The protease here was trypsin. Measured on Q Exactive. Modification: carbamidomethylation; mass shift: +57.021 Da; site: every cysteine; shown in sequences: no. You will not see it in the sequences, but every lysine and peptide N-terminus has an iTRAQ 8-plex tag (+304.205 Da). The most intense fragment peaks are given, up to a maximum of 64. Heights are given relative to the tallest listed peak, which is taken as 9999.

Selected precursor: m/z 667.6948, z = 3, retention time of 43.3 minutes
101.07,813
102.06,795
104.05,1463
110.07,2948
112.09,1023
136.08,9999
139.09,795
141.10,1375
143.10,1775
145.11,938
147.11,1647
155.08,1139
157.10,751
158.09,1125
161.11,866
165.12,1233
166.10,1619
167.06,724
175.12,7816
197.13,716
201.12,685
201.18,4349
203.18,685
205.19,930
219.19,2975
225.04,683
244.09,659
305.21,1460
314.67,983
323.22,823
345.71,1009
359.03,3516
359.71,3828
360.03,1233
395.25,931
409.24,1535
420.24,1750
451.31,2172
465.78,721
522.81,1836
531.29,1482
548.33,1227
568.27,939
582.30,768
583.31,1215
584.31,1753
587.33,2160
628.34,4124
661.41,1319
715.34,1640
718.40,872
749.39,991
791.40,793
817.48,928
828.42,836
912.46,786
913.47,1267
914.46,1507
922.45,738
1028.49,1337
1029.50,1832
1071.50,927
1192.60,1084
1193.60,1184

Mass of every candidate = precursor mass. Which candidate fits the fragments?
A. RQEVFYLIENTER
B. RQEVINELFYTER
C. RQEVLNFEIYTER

B, which is RQEVINELFYTER. Matched b and y ions by option: 5 for A, 12 for B and 9 for C.

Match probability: 99%
Peak labels: 101.07 [Q immonium], 102.06 [E immonium], 112.09 [R-NH3 immonium], 136.08 [Y immonium], 158.09 [y1-NH3], 175.12 [y1], 305.21 [tag ion], 359.71 [b3^2], 409.24 [b4^2], 465.78 [b5^2], 522.81 [b6^2], 568.27 [y4], 587.33 [b7^2], 715.34 [y5], 718.40 [b3], 817.48 [b4], 828.42 [y6], 1071.50 [y8]